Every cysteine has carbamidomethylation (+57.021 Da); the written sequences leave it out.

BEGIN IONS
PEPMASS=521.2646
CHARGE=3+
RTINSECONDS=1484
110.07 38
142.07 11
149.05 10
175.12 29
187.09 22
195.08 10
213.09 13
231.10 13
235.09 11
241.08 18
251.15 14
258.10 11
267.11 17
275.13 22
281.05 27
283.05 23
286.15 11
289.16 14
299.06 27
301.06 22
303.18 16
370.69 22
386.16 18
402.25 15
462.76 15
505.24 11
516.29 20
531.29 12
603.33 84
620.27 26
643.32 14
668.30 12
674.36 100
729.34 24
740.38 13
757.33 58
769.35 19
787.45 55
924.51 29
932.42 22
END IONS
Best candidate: Q(+0.98)EIEHHLASNVQR - near certain, 99%
Modifications: deamidation on Q1 | Chemical formula: C65H104N22O23 | Precursor mass error: +4.8 ppm | Bonds covered: 9 of 12 | Measured neutral mass: 1560.772 Da | Order not fixed by the main ion series: Q1-E4
Matched peaks: 175.12 = y1 +R; 303.18 = y2 +Q; 402.25 = y3 +V; 516.29 = y4 +N; 603.33 = y5 +S; 674.36 = y6 +A; 787.45 = y7 +L; 924.51 = y8 +H; 462.76 = y8 2+; 531.29 = y9 2+ +H; 286.15 = y2-NH3; 241.08 = b2-H2O; 620.27 = b5-H2O; 757.33 = b6-H2O; 231.10 = a2; 251.15 = int HL; 267.11 = int EH; 275.13 = int HH; 110.07 = immonium H

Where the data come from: Organism of origin: Homo sapiens. MS/MS fragmentation: HCD.